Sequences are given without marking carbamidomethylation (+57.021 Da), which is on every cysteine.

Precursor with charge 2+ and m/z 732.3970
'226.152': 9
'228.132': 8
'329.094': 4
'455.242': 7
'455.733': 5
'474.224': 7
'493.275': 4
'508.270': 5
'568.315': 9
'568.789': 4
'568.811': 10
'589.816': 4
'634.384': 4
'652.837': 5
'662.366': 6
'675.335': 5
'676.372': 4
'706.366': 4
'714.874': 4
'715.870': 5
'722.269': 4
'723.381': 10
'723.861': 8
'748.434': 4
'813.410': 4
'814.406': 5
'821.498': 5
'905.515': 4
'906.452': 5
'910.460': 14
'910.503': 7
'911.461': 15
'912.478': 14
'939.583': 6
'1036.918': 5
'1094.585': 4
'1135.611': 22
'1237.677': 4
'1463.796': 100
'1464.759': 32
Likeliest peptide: NLTPKPPIEDSPR
Confidence: very high, 99%
Could also be: none
Theoretical neutral mass: 1462.7780 Da
Mass error: +1.0 ppm
Bonds covered: 6 of 12
Source protein: Transketolase-like protein 2 (Tktl2, Q9D4D4)
Location: 288-300
Protein's organism: Mus musculus
Precursor neutral mass: 1462.779 Da
Order taken from the database: N1-L2, P4-K5, I8-E9, D10-R13
Fragment annotation: {"474.224": "y4", "813.410": "y7 +PIE", "910.460": "y8 +P", "455.733": "y8²⁺", "1135.611": "y10 +PK", "568.315": "y10²⁺", "228.132": "b2 +NL", "748.434": "b7", "723.381": "parent-H2O²⁺", "568.811": "y10²⁺+i", "911.461": "y8+i"}

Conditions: Source species: Mus musculus. Enzyme used for proteolysis: trypsin. Source instrument: timsTOF Pro.